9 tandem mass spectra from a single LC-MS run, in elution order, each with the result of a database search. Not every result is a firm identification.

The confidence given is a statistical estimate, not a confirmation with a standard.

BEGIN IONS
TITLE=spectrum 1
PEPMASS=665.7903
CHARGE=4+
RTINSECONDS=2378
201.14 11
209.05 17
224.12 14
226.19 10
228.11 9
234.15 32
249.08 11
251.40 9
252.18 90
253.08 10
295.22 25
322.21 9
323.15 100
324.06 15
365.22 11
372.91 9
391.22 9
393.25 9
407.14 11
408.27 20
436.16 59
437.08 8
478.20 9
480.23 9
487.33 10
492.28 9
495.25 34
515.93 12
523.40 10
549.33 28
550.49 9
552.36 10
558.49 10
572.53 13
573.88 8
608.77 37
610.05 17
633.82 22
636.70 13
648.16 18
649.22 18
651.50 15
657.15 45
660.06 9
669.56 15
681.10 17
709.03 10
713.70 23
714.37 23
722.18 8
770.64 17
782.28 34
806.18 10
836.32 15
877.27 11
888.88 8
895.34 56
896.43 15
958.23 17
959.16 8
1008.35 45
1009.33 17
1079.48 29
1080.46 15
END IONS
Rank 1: VHQYEEGDYIC[Carbamidomethyl]TETEHFEAFR
Match confidence: confident
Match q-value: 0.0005 | Measured neutral mass: 2659.132 Da
Explained peaks:
a(2)+: 209.05
y(2)+: 322.21
b(3)+: 365.22
y(3)+: 393.25
b(10)-H2O++: 608.77
y(10)++: 633.82
b(5)+: 657.15
y(11)++ or b(17)+++: 713.70
y(12)++: 770.64
b(8)+: 958.23
b(8)+ M+1: 959.16

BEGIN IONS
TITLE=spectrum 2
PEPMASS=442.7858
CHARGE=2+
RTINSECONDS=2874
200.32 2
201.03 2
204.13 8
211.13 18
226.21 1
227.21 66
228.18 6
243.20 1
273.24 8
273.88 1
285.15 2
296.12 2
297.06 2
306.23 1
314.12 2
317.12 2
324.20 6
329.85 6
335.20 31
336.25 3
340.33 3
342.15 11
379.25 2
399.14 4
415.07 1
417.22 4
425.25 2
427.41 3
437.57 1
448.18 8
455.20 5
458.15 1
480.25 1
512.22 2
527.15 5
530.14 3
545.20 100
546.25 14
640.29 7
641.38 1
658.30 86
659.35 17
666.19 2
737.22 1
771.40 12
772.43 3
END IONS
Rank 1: IIIPLMGK
Match confidence: confident
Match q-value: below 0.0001 | Measured neutral mass: 883.557 Da
Explained peaks:
y(2)+: 204.13
b(2)+: 227.21
y(5)++: 273.24
y(6)++: 329.85
y(3)+: 335.20
b(3)+: 340.33
y(4)+: 448.18
y(5)+: 545.20
y(5)+ M+1: 546.25
y(6)+: 658.30
y(6)+ M+1: 659.35
y(7)+: 771.40
y(7)+ M+1: 772.43

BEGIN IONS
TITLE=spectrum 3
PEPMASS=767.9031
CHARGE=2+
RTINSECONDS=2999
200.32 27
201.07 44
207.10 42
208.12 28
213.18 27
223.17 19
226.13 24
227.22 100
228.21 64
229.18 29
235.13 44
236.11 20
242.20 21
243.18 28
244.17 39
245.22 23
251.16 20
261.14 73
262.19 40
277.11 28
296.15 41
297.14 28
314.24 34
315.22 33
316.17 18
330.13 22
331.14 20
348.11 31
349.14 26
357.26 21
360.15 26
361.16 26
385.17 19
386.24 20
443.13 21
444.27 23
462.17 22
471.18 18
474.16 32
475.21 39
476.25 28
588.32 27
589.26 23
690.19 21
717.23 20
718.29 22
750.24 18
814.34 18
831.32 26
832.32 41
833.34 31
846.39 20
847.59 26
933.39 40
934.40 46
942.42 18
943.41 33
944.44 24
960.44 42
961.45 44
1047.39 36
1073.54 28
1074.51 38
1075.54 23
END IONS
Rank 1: VLFEISGVSEEVAR
Match confidence: tentative
Measured neutral mass: 1533.792 Da
Explained peaks:
b(2)+: 213.18
b(3)+: 360.15
b(4)-H2O+: 471.18
y(4)+: 474.16
y(11)++: 588.32
y(6)+: 690.19
y(8)+: 846.39
y(9)+: 933.39

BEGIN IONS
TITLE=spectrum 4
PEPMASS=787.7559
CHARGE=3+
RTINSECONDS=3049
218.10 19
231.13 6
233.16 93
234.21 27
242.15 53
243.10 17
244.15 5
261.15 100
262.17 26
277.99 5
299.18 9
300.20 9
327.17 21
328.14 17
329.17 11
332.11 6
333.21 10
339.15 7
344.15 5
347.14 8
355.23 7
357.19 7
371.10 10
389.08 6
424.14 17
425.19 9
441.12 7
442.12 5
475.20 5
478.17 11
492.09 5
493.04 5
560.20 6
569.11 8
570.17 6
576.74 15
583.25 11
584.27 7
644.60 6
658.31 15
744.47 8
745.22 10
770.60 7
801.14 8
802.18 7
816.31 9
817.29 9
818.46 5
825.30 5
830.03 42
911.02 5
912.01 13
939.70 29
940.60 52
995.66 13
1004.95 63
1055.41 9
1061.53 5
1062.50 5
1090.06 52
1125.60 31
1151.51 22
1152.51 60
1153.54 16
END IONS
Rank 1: IAGLEGYGLSISERVPLQMEAK
Match confidence: tentative
Close rivals: IAGLEGYGLSISERVPIQMEAK - tentative
Measured neutral mass: 2360.246 Da
Explained peaks for the leading candidate:
y(2)+: 218.10
b(3)+: 242.15
a(4)+: 327.17
y(3)+: 347.14
b(4)+: 355.23
y(4)+: 478.17
y(11)++: 644.60
y(14)++: 801.14
y(7)+: 816.31
y(16)++: 911.02
y(17)++: 939.70

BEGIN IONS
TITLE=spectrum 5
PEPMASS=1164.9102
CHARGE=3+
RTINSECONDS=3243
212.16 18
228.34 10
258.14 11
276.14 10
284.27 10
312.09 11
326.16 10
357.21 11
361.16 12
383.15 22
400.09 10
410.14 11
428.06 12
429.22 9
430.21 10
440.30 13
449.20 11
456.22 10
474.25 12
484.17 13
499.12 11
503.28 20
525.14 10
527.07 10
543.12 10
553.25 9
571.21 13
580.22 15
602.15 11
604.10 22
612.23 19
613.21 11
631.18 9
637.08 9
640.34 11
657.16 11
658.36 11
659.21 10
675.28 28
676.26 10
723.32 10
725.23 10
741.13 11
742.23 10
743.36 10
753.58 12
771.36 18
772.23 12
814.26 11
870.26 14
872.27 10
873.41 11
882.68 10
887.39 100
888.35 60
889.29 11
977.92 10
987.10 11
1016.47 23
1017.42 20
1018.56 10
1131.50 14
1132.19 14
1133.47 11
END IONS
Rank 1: KIDTLSITGSDLYLGPNNTYYFEPDATNLEK
Match confidence: fairly confident
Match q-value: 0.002 | Measured neutral mass: 3491.709 Da
Explained peaks:
y(2)+: 276.14
b(3)+: 357.21
a(4)+: 430.21
y(4)+: 503.28
b(5)-H2O+: 553.25
b(5)+: 571.21
b(6)+: 658.36
y(6)+: 675.28
y(6)+ M+1: 676.26
b(7)+: 771.36
y(8)+: 887.39
y(8)+ M+1: 888.35
y(17)++: 987.10
b(10)+ or y(9)+: 1016.47
b(11)+: 1131.50

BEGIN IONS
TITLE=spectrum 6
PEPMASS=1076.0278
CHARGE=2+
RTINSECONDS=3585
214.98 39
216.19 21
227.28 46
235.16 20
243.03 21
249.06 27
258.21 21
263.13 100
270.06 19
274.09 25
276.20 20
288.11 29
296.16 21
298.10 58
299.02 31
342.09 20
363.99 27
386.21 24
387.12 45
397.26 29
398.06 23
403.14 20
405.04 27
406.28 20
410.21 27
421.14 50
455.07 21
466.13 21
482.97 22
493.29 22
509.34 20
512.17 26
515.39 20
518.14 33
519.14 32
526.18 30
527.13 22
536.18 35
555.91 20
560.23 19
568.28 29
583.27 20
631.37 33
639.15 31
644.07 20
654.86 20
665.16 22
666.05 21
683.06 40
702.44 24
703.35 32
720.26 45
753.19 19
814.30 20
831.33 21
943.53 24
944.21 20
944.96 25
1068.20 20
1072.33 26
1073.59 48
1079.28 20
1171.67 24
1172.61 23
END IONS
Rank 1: FDFTGDPEAVELQALIEEK
Match confidence: confident
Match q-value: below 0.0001 | Measured neutral mass: 2150.041 Da
Explained peaks:
a(2)+: 235.16
b(2)+: 263.13
y(2)+: 276.20
y(3)+: 405.04
b(3)+: 410.21
b(4)-H2O+: 493.29
y(4)+: 518.14
b(5)+: 568.28
y(5)+: 631.37
b(6)-H2O+: 665.16
b(6)+: 683.06
y(6)+: 702.44
y(8)+: 943.53
y(17)++: 944.96
y(9)+: 1072.33
b(10)+: 1079.28
y(10)+: 1171.67

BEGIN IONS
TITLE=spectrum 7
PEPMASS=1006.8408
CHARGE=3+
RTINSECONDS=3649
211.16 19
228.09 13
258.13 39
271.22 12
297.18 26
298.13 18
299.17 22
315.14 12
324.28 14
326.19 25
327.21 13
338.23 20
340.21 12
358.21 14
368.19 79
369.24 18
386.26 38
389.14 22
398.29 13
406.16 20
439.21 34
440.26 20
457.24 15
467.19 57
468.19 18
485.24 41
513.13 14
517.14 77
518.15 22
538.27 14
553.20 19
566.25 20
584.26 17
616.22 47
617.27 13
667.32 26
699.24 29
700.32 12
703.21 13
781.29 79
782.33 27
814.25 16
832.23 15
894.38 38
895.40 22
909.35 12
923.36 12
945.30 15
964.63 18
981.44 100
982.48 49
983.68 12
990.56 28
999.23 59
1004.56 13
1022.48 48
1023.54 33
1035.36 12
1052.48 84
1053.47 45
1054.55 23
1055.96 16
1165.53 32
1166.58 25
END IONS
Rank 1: SVAGAVVDPLLPC[Carbamidomethyl]MQVSELASLNNNTYR
Match confidence: confident
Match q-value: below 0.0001 | Measured neutral mass: 3017.501 Da
Explained peaks:
b(3)+: 258.13
b(4)-H2O+: 297.18
b(4)+: 315.14
y(2)+: 338.23
a(5)+: 358.21
b(5)-H2O+: 368.19
b(5)-H2O+ M+1: 369.24
b(5)+: 386.26
y(3)+: 439.21
a(6)+: 457.24
b(6)-H2O+: 467.19
b(6)-H2O+ M+1: 468.19
b(6)+: 485.24
y(4)+: 553.20
b(7)-H2O+: 566.25
b(7)+: 584.26
y(5)+: 667.32
b(8)+: 699.24
b(8)+ M+1: 700.32
y(6)+: 781.29
y(6)+ M+1: 782.33
y(7)+: 894.38
y(7)+ M+1: 895.40
b(10)+: 909.35
y(8)+: 981.44
y(8)+ M+1: 982.48
y(17)++: 999.23
b(11)-H2O+: 1004.56
b(11)+: 1022.48
b(11)+ M+1: 1023.54
y(9)+: 1052.48
y(9)+ M+1: 1053.47
y(18)++: 1055.96
y(10)+: 1165.53
y(10)+ M+1: 1166.58

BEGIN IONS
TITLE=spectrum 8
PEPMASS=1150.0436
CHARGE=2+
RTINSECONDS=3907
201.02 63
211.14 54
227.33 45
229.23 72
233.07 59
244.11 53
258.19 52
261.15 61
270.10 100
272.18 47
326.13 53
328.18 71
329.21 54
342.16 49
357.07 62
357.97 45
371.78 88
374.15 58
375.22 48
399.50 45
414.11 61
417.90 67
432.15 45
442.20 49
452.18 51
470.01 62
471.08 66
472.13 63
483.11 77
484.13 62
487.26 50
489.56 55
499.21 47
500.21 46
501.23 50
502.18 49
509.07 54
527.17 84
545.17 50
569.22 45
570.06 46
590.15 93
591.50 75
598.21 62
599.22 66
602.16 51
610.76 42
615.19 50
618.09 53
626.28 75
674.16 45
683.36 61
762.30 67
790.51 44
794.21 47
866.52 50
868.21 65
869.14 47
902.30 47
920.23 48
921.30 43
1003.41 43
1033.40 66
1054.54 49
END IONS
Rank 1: SGETGLFEVIPWDYDATWGR
Match confidence: fairly confident
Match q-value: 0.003 | Measured neutral mass: 2298.073 Da
Explained peaks:
y(3)+: 417.90
b(5)+: 432.15
b(6)+: 545.17
y(5)+: 590.15
y(7)+: 868.21
y(7)+ M+1: 869.14
b(9)-H2O+: 902.30
b(9)+: 920.23
b(10)+: 1033.40

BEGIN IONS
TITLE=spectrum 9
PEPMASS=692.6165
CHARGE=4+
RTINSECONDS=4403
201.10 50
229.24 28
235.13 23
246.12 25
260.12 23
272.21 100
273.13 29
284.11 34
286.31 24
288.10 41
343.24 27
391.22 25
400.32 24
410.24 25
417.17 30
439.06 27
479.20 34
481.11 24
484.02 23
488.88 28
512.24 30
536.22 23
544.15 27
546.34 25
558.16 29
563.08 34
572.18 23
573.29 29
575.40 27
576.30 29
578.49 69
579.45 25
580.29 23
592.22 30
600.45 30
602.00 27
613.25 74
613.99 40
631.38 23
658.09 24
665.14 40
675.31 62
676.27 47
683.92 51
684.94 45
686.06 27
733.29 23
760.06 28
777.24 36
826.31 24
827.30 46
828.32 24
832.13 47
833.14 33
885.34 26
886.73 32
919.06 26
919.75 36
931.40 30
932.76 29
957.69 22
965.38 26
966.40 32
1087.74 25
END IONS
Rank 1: MPPSSNAFVPSVAGLIMGGHVVMDLLK
Match confidence: fairly confident
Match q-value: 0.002 | Measured neutral mass: 2766.437 Da
Explained peaks:
a(2)+: 201.10
y(2)+: 260.12
y(18)+++: 613.25
b(6)+: 613.99
y(15)++: 777.24
y(16)++: 827.30
b(8)+: 832.13
b(8)+ M+1: 833.14
y(18)++: 919.06
b(9)+: 931.40

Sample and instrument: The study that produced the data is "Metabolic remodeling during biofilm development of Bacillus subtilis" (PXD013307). Material from Bacillus subtilis subsp. subtilis NCIB 3610 = ATCC 6051 = DSM 10 was analysed. Digestion: trypsin. Fragmented by HCD. Low-resolution MS/MS; allow 0.5 m/z on fragment masses.